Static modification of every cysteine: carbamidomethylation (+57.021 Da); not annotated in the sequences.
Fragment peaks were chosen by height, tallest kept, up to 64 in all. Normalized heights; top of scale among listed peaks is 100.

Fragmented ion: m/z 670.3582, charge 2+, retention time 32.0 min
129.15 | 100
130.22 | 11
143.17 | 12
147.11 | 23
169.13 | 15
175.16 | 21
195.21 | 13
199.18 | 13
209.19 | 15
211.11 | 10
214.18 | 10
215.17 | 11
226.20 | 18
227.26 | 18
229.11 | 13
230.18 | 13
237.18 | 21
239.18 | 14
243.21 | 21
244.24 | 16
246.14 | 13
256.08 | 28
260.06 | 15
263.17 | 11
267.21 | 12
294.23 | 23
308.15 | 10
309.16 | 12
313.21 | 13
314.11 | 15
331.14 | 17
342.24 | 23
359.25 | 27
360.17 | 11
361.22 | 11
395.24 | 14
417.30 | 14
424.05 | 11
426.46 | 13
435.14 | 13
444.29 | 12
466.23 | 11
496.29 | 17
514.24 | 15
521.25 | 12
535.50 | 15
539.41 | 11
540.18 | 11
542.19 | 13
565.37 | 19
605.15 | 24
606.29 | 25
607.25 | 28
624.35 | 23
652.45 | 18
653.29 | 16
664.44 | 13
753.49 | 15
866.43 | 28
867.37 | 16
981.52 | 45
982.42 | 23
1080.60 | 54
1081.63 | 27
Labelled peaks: y1 at 175.16, y2-NH3 at 229.11, b2-NH3 at 243.21, y2 at 246.14, b2 at 260.06, a3 at 331.14, b3-NH3 or y3-NH3 at 342.24, b3 or y3 at 359.25, y4 at 496.29, y5 at 624.35, y6 at 753.49, y7 at 866.43, y7 iso1 at 867.37, y8 at 981.52, y8 iso1 at 982.42, y9 at 1080.60, y9 iso1 at 1081.63
Peptide: MKVDLEQHLAR [firm, 99%]
PTMs: none
Theoretical neutral mass: 1338.7078 Da
Precursor error: -4.4 ppm
Share of listed intensity explained: 34%
Bonds covered: 8 of 10
Source protein: Protein tweety homolog 2 (TTYH2, Q9BSA4)
Neutral mass: 1338.702 Da
Order taken from the database: M1-K2, H8-L9

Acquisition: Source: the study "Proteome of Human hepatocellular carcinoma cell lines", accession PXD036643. The sample under study is from Homo sapiens. Experimental condition: run type: fraction series; strain: HCCLM3; material: cultured cells; health: hepatocellular carcinoma; medium: DMEM with 10% fetal bovine serum; extract: whole-cell lysate tryptic peptides, high-pH reversed-phase fractionated; fraction: 4. The proteins were cleaved with trypsin. The mass spectrometer used was Q Exactive HF, with HCD as the fragmentation method. Fragment tolerance: 0.5 m/z.